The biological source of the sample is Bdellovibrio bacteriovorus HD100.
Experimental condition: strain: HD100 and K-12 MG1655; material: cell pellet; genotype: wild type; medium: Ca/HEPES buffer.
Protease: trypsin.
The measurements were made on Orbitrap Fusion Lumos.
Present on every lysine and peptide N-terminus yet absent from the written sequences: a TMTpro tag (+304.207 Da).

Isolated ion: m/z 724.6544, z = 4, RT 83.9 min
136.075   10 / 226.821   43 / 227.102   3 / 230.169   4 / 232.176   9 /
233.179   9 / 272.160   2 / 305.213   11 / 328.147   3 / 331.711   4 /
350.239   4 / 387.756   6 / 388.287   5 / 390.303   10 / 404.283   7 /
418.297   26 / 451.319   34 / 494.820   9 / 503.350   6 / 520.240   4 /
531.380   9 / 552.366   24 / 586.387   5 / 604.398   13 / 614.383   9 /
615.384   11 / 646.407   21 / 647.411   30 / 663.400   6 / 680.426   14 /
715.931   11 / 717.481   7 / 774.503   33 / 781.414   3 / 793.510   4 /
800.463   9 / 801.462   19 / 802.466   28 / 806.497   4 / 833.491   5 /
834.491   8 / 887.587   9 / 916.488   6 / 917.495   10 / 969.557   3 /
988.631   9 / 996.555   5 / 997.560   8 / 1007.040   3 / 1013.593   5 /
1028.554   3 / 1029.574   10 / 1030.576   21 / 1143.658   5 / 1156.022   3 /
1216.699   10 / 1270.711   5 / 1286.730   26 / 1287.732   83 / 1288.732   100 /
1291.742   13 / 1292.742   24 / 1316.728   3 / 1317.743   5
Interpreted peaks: 451.319 (y1) | 552.366 (y2) | 680.426 (y3) | 793.510 (y4) | 1013.593 (y6) | 404.283 (b1) | 503.350 (b2) | 604.398 (b3) | 717.481 (b4) | 774.503 (b5) | 887.587 (b6) | 988.631 (b7) | 663.400 (y3-NH3) | 331.711 (y3-H2O^2) | 586.387 (b3-H2O) | 272.160 (internal TLG) | 328.147 (internal PET) | 136.075 (immonium Y) | 305.213 (whole tag)
Interpretation: VVTLGITPSYPETGYGYIQTK
Estimated probability: 0.99
PTMs: only the fixed ones; Molecular formula: C122[13C]14H213N25[15N]4O39; Error: -1.4 ppm; Bonds covered: 12 of 20; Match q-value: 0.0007; From protein: mannose-1-phosphate guanylyltransferase (manC, Q6MJ44); Protein positions: 141-161